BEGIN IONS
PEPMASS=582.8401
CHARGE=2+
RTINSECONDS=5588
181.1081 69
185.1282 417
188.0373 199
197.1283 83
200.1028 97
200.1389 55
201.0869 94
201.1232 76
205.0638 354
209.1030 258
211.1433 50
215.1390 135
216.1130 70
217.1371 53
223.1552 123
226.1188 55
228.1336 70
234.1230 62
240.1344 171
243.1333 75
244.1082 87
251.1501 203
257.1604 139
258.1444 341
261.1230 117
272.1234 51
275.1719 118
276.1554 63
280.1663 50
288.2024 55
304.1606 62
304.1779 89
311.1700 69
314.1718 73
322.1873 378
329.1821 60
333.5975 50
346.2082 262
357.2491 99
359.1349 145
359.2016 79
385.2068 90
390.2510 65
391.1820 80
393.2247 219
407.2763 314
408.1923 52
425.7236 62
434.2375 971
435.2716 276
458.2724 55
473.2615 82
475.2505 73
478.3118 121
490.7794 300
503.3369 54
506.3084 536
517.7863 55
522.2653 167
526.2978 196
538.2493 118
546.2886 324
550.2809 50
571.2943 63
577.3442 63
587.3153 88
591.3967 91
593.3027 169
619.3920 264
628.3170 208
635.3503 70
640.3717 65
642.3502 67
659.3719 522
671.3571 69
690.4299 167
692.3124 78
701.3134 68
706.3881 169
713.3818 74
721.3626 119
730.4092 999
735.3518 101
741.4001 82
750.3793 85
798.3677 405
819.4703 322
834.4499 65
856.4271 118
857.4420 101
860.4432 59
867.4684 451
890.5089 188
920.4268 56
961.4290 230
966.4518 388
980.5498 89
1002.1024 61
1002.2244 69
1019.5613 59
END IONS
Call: LALHAIAEAQK
Est. probability: 99%
Explained intensity: 60% | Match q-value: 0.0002 | From protein: Protein RecA (recA, O52393) | Protein positions: 88-98 | Precursor neutral mass: 1163.666 Da
What each peak is: 730.4092 [y7], 434.2375 [y8²⁺], 506.3084 [b5], 659.3719 [y6], 867.4684 [y8], 185.1282 [b2], 322.1873 [int. ALH], 258.1444 [y2-NH3], 546.2886 [y5], 819.4703 [b8], 407.2763 [a4], 490.7794 [y9²⁺], 435.2716 [b4], 619.3920 [b6], 346.2082 [y3], 209.1030 [int. HA], 393.2247 [int. ALHA], 251.1501 [int. LH], 526.2978 [y10²⁺], 890.5089 [b9], 690.4299 [b7], 257.1604 [y2-H2O], 223.1552 [int. LH-CO], 478.3118 [a5], 275.1719 [y2], 200.1028 [int. AQ], 201.0869 [int. AE], 591.3967 [a6], 385.2068 [int. AIAE], 980.5498 [y9], 713.3818 [y7-NH3], 314.1718 [int. IAE], 475.2505 [y4], 181.1081 [int. HA-CO], 642.3502 [y6-NH3], 425.7236 [y8-NH3²⁺], 329.1821 [y3-NH3], 517.7863 [y10-NH3²⁺], 272.1234 [int. AEA]

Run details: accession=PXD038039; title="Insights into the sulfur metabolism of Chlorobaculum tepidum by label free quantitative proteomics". The sample comes from Chlorobaculum tepidum TLS. The sample: material: whole cell lysate; time: 40 hours post incubation. enzyme=trypsin. MS/MS fragmentation: HCD.